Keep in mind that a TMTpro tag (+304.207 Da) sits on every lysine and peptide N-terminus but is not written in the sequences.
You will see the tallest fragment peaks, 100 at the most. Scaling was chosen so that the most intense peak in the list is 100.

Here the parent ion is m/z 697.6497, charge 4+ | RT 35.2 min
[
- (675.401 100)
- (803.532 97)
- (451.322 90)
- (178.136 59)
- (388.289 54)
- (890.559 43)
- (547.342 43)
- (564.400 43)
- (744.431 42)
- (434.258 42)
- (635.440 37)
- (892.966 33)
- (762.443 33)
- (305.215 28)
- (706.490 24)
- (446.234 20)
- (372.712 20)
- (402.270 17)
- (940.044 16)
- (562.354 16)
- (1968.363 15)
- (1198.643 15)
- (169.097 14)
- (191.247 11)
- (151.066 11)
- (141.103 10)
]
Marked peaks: 141.10 internal PA-CO, 169.10 internal PA, 305.22 whole tag, 402.27 y5++, 434.26 b1, 451.32 y1, 547.34 b2, 562.35 internal EK, 564.40 y2, 635.44 y3, 675.40 b3, 706.49 y4, 744.43 b4-H2O, 762.44 b4, 803.53 y5, 890.56 y6, 892.97 b10++, 940.04 y12++
Sequences that fit:
* ELQSM(ox)ADQEKISPAALK | 0.99
Mods: oxidation on M5; Chemical formula: C103[13C]21H210N24[15N]6O38S; Precursor mass error: +1.0 ppm; Bond coverage: 12 of 16; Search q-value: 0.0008; Protein: Pyrroline-5-carboxylate reductase 2 (PYCR2, Q96C36); Protein positions: 267-283; Organism: Homo sapiens; Observed mass: 2786.570 Da; Order taken from the database: A6-K10

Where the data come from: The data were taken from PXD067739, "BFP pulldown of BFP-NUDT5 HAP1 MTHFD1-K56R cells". Organism: Homo sapiens. The study looks for proteins that interact with NUDT5 by pulling down BFP-tagged NUDT5 from HAP1 cells carrying the MTHFD1 K56R mutation. Cells were grown in full IMDM, IMDM with dialysed FBS, or dialysed medium with adenosine; a catalytically inactive NUDT5 E112Q variant was also tested, and NUDT5 knockout cells served as control. Samples were in duplicate and multiplexed with TMT. BFP immunoprecipitation, FASP digestion, TMT labelling, pooling, high-pH fractionation into six fractions; nanoLC C18 30 min gradient on Orbitrap Fusion Lumos, DDA with HCD MS2 and a targeted inclusion list. Conditions of this sample: strain: HAP1; material: cells; genotype: MTHFD1 K56R; extract: BFP pulldown. Digestion of the proteins employed trypsin. Spectra were recorded on Orbitrap Fusion Lumos using HCD fragmentation.